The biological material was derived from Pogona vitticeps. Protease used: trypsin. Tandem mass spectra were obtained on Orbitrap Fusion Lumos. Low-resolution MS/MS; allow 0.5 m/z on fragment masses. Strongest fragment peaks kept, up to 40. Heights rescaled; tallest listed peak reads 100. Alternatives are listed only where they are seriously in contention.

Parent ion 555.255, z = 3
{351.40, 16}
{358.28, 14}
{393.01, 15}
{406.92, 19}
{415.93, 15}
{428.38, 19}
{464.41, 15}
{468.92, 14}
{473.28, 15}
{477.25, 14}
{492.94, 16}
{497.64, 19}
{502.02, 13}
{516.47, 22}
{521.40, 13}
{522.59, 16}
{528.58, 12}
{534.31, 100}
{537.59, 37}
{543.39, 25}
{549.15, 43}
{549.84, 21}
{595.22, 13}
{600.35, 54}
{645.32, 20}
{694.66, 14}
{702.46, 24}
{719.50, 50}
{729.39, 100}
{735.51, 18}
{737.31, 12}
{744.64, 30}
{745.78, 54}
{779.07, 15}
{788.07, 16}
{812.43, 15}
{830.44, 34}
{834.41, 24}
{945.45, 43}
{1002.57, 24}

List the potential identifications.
{"LRSAGDETDGQGGKDSA": "99%"}

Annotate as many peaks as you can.
534.31 y6, 729.39 b7, 600.35 b6, 719.50 y8, 945.45 b9, 830.44 b8, 744.64 b15^2, 834.41 y9, 1002.57 b10, 645.32 y7-NH3 or y14-H2O^2, 428.38 b4, 406.92 b8-H2O^2, 735.51 b15-H2O^2, 788.07 b16^2, 351.40 y8-H2O^2, 492.94 b10-H2O^2, 464.41 b9-H2O^2, 473.28 b9^2, 779.07 b16-H2O^2, 812.43 b8-H2O, 415.93 b8^2, 477.25 y5, 502.02 b10^2

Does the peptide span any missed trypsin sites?
2 (after R2 and K14).

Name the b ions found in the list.
b4, b6, b7, b8, b9, b10, b15 and b16.

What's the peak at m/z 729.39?
The identity of the m/z 729.39 peak is b7: the first 7 residues (LRSAGDE), charge 1+.